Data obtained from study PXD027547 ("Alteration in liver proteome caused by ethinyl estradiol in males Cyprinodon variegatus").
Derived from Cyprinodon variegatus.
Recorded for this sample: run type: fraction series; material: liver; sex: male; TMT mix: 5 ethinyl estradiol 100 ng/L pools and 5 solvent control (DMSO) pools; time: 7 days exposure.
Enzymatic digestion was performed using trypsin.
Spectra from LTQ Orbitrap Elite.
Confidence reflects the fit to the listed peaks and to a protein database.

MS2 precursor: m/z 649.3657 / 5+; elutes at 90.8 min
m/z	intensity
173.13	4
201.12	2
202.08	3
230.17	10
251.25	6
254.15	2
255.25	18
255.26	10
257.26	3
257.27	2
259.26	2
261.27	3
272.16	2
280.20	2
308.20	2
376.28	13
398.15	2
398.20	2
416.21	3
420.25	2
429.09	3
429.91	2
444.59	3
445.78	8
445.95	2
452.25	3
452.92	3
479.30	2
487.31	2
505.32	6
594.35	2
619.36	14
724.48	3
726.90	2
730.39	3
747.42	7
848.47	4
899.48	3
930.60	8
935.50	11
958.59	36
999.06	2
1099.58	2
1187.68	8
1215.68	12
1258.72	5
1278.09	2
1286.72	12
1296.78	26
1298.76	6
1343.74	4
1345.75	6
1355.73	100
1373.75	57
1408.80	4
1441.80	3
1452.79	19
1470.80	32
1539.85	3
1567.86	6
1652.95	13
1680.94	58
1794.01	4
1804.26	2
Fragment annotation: [(173.13, "internal LS-CO"), (201.12, "internal LS"), (202.08, "internal SGG"), (230.17, "tag ion"), (254.15, "internal GLT-H2O"), (272.16, "internal GLT"), (308.20, "internal PPL"), (376.28, "y1"), (416.21, "internal VSTQ"), (487.31, "y2-H2O"), (505.32, "y2"), (619.36, "y3"), (724.48, "b2"), (726.90, "b9-H2O²⁺"), (730.39, "y4-NH3"), (747.42, "y4"), (848.47, "y5"), (930.60, "a4"), (935.50, "y6"), (958.59, "b4"), (1187.68, "a6"), (1215.68, "b6"), (1258.72, "a7"), (1286.72, "b7"), (1345.75, "a8"), (1355.73, "b8-H2O"), (1373.75, "b8"), (1452.79, "b9-H2O"), (1470.80, "b9"), (1539.85, "a10"), (1567.86, "b10"), (1652.95, "a11"), (1680.94, "b11"), (1794.01, "b12")]
Possible peptides: {"(tmt)-HK(tmt)PHPC(cam)ASPPLLSGGLTVSTQNEK(tmt)": "99%"}
Formula: C134[13C]12H239N36[15N]3O41S | Calculated monoisotopic mass: 3241.7850 Da | Mass error: +2.2 ppm | Intensity explained: 78% | Bond coverage: 15 of 23 | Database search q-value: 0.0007 | Observed mass: 3241.792 Da | Peptide ends: one end was not made by the enzyme | Order not fixed by the main ion series: H1-K2, P3-H4, P5-C6, S13-V18